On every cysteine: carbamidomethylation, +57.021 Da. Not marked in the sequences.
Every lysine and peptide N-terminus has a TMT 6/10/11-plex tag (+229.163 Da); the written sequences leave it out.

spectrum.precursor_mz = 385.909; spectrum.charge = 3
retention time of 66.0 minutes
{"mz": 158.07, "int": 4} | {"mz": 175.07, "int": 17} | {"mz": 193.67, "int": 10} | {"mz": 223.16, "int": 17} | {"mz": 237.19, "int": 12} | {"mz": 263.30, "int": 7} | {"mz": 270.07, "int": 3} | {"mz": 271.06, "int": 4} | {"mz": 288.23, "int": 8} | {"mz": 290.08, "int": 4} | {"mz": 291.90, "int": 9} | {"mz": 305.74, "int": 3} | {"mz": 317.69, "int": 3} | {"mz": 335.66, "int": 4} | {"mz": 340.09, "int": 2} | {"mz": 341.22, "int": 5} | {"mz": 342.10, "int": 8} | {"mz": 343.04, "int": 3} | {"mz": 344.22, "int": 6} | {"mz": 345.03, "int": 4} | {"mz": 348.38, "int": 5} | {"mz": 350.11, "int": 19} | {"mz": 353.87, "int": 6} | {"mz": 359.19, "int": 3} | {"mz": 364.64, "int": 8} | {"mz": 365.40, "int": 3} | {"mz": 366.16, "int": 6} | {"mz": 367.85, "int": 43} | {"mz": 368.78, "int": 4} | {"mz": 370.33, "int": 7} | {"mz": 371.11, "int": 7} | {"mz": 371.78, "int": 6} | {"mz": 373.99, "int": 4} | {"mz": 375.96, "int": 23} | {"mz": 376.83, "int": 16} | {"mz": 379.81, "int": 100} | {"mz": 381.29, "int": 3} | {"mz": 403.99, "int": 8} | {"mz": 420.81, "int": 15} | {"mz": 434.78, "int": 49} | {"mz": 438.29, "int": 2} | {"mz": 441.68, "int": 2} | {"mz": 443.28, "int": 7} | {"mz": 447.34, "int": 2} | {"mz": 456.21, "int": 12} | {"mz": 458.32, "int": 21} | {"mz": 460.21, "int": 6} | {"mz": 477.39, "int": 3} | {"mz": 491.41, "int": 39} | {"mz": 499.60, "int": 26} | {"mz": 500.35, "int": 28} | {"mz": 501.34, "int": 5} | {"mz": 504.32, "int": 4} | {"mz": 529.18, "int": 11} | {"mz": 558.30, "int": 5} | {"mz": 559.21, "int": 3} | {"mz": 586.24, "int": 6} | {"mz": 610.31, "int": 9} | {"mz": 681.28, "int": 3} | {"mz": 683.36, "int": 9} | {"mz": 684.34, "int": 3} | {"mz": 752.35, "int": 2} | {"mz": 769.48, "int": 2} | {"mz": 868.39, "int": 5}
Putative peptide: RSPGAAVLR [99%]
Elemental formula: C47[13C]4H91N16[15N]O13 | Calculated monoisotopic mass: 1154.7087 Da | Intensity explained: 49% | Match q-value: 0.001 | Protein match: Alpha-methylacyl-CoA racemase (Amacr, P70473) | Protein positions: 59-67 | Stretches of unproven order: none
Fragment annotation:
158.07,y1-NH3
175.07,y1
193.67,b1²⁺
237.19,b2²⁺
288.23,y2
350.11,b5²⁺
379.81,precursor-H2O³⁺
434.78,b7²⁺
456.21,b2-NH3
458.32,y4
491.41,b8²⁺
529.18,y5
586.24,y6
610.31,b4-NH3
683.36,y7
684.34,y7 M+1
769.48,b6
868.39,b7

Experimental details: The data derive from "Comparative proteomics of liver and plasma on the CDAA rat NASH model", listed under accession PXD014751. Source species: Rattus norvegicus. Sample conditions: strain: Han Wistar (RjHan:WI); time: 12 weeks on diet; diet: CDAA and CSAA animals mixed in one TMT plex. Peptides were generated by digestion with trypsin. The measurements used Orbitrap Fusion Lumos as the mass spectrometer and CID for fragmentation. Fragments were measured at unit resolution, so match them within 0.5 m/z.